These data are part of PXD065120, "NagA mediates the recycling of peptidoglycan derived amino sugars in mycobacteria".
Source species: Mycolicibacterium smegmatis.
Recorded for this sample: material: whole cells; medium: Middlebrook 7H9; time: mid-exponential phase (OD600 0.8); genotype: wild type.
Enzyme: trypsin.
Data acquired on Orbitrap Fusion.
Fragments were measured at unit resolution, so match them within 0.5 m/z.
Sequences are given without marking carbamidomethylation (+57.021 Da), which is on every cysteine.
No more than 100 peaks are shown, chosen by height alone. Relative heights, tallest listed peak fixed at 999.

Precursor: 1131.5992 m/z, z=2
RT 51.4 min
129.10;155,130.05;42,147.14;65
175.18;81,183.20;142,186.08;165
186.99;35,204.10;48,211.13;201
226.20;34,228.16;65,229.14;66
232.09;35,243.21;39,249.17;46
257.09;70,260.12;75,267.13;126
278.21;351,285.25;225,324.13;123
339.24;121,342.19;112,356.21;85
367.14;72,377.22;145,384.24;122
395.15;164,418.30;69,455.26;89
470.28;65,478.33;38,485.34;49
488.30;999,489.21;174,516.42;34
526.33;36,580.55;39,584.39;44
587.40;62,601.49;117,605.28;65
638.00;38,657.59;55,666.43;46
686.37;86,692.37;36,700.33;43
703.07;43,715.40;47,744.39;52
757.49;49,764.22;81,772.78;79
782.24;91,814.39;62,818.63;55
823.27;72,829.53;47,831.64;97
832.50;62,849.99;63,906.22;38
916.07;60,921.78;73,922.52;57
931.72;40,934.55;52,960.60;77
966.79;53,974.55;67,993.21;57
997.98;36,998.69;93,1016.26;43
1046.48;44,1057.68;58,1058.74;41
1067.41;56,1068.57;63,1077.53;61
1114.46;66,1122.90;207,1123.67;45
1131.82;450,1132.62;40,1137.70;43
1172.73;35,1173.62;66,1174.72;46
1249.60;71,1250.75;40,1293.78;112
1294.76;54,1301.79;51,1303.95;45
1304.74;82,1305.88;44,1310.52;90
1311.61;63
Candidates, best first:
  EHGAPIKNIENQSSGVIPIMK [99%]
PTMs: none | Calculated monoisotopic mass: 2261.1838 Da | Error: +0.0 ppm | Bond coverage: 11 of 20 | Protein: Ribonucleoside-diphosphate reductase subunit alpha 1 (nrdE1, P0CG99) | Protein positions: 224-244 | Observed mass: 2261.184 Da | Residues whose order the peaks leave open: E1-H2, P5-I6, K7-I9, N11-S14, G15-V16, P18-I19
Identified fragments: 147.14 y1; 278.21 y2; 488.30 y4; 601.49 y5; 757.49 y7; 1173.62 y11; 934.55 y17²⁺; 998.69 y19²⁺; 267.13 b2; 324.13 b3; 395.15 b4; 605.28 b6; 960.60 b9; 831.64 b16²⁺; 129.10 y1-H2O; 260.12 y2-H2O; 470.28 y4-H2O; 584.39 y5-NH3; 249.17 b2-H2O; 377.22 b4-H2O; 715.40 b7-H2O; 367.14 a4; 1122.90 precursor-H2O²⁺; 489.21 y4 M+1; 1174.72 y11 M+1